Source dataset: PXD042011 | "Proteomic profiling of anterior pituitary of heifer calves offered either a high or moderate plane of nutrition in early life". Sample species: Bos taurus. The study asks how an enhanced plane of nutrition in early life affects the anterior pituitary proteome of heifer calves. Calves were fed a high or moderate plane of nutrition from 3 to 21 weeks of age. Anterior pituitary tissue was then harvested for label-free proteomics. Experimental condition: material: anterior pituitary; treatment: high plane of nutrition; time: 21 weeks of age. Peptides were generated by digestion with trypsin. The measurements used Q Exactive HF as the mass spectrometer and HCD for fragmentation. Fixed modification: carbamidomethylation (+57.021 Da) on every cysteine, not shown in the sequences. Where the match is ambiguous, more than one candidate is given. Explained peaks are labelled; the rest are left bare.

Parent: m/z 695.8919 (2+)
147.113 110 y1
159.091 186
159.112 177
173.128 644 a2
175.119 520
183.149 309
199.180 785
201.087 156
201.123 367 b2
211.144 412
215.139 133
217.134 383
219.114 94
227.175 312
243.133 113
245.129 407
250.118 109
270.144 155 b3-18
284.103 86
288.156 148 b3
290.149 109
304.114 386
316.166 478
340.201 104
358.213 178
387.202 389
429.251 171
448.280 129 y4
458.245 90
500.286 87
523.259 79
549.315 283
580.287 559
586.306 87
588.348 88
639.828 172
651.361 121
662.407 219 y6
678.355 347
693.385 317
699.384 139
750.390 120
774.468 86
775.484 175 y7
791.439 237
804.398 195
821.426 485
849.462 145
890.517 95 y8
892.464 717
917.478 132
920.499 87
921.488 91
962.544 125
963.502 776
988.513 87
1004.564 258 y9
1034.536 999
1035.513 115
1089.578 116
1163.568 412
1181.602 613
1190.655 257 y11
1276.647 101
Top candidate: SLSVNDITLSTLK, 99%
Molecular formula: C60H107N15O22
Error: -1.6 ppm
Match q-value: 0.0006
Species: Bos taurus
Another precursor seems to contribute: LPFAAAQIGNSFR [z=2] - y1 (175.119), b2 (211.144), b3 (358.213), b4 (429.251), b5 (500.286), y4 (523.259), y5 (580.287), b7 (699.384), y7 (821.426), y8 (892.464), y9 (963.502), y10 (1034.536), y11 (1181.602)